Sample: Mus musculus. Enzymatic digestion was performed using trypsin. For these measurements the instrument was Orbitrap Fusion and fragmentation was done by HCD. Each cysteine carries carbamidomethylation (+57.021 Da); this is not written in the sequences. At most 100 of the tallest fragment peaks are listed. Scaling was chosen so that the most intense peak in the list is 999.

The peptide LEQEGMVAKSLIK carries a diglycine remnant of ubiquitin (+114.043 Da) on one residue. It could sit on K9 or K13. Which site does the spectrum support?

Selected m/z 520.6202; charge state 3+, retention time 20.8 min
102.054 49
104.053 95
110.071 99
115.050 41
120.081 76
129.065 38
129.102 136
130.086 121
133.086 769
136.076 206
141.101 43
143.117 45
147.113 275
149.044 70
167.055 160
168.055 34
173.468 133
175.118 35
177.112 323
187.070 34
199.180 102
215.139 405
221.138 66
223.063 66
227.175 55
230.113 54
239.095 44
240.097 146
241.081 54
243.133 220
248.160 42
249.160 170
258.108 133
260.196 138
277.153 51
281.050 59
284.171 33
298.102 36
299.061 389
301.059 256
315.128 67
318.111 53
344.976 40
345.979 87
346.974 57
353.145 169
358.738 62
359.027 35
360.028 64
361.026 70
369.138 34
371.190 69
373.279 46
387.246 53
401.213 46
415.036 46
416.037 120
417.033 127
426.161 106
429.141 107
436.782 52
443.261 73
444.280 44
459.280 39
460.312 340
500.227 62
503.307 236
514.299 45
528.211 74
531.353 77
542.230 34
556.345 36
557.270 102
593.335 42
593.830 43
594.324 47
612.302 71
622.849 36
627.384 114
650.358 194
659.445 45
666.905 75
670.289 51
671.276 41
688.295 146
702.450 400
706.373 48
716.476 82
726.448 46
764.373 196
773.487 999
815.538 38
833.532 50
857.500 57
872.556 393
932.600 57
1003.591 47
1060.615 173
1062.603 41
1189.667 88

Answer: K9 (LEQEGMVAK(+114.04)SLIK). The assignment to K9 agrees with y1 at 147.113, y2 at 260.196 and y4 at 460.312, while the assignment to K13 does not.

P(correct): 0.99
Ions assigned:
* 102.05 = immonium E
* 104.05 = immonium M
* 129.10 = y1-H2O
* 130.09 = y1-NH3
* 147.11 = y1
* 215.14 = a2
* 243.13 = b2
* 260.20 = y2
* 315.13 = internal QEG
* 318.11 = internal EGM
* 371.19 = b3
* 373.28 = y3
* 387.25 = y6 2+
* 401.21 = internal AK(+114.04)S
* 436.78 = y7 2+
* 443.26 = internal K(+114.04)SL
* 460.31 = y4
* 500.23 = b4
* 514.30 = internal AK(+114.04)SL
* 556.35 = internal K(+114.04)SLI
* 650.36 = y11-H2O 2+
* 670.29 = b6-H2O
* 671.28 = b6-NH3
* 688.30 = b6
* 702.45 = y5
* 773.49 = y6
* 872.56 = y7
* 1003.59 = y8
* 1060.62 = y9
* 1189.67 = y10